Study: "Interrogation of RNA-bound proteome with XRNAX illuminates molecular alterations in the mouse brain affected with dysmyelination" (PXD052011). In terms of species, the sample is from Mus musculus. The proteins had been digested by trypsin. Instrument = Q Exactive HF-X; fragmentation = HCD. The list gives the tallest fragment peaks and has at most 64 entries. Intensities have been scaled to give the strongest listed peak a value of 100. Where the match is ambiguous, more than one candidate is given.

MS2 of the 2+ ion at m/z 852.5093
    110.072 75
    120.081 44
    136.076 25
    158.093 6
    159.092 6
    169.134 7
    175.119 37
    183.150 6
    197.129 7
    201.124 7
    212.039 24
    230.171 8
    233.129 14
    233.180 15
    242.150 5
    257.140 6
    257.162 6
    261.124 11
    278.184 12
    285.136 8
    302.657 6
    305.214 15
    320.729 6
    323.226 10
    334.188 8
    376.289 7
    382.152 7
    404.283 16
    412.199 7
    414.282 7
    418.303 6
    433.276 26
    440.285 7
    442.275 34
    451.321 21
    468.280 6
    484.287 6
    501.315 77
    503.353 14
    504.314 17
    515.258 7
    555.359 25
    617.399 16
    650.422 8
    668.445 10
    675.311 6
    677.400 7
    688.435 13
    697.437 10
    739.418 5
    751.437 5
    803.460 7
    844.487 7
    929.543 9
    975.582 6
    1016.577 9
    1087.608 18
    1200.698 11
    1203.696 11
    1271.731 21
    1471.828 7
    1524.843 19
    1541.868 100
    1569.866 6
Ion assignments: 158.093 -> y1-NH3, 175.119 -> y1, 257.162 -> y2-NH3, 305.214 -> whole tag, 433.276 -> b1, 484.287 -> y4-NH3, 501.315 -> y4, 504.314 -> b2, 617.399 -> b3, 688.435 -> b4, 844.487 -> b6-H2O, 929.543 -> y8, 975.582 -> b7, 1016.577 -> y9, 1087.608 -> y10, 1200.698 -> y11, 1203.696 -> b9, 1271.731 -> y12
Likeliest peptide: (tmtpro)-QALASSILDQVVR (very high)
PTMs: a TMTpro tag on the N-terminus
Calculated mass: 1702.9902 Da
Cleavages seen: 8 of 12
Protein: Large ribosomal subunit protein mL65 (Mrps30, Q9D0G0)
Residues: 164-176
Organism: Mus musculus
Order taken from the database: S6-I7, L8-D9, Q10-V12